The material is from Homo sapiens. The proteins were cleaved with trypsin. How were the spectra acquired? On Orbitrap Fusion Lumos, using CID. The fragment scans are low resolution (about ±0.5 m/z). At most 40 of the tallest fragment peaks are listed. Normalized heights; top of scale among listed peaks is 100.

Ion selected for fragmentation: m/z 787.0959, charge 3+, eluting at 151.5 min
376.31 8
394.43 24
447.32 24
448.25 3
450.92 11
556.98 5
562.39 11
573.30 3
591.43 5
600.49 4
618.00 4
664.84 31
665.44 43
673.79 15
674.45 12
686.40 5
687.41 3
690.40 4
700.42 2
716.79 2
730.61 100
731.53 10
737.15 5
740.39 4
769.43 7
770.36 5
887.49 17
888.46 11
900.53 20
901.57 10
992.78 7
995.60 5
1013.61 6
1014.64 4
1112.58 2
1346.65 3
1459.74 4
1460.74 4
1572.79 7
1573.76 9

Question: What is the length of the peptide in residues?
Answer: 16 residues in total.

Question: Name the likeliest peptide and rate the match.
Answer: (tmt)-EFSFFPQSFILPQDAK(tmt) [confident]

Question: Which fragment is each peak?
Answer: 376.31 (y_1 +K(tmt)); 447.32 (y_2 +A); 562.39 (y_3 +D); 690.40 (y_4 +Q); 394.43 (y_5^2 +P); 900.53 (y_6 +L); 450.92 (y_6^2); 1013.61 (y_7 +I); 737.15 (y_11^2); 740.39 (b_4); 887.49 (b_5 +F); 1112.58 (b_7 +PQ); 600.49 (b_8^2 +S); 1346.65 (b_9 +F); 673.79 (b_9^2); 1459.74 (b_10 +I); 730.61 (b_10^2); 1572.79 (b_11 +L); 769.43 (y_5-H2O); 995.60 (y_7-H2O); 591.43 (b_8-H2O^2); 664.84 (b_9-H2O^2); 448.25 (y_2 isotope); 888.46 (b_5 isotope); 901.57 (y_6 isotope); 1014.64 (y_7 isotope); 1460.74 (b_10 isotope)

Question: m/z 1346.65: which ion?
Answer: m/z 1346.65 is identified as b_9, representing the first 9 residues (EFSFFPQSF), charge 1+.

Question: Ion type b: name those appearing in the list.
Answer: b4, b5, b7, b8, b9, b10 and b11.

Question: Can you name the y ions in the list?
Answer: y1, y2, y3, y4, y5, y6, y7 and y11.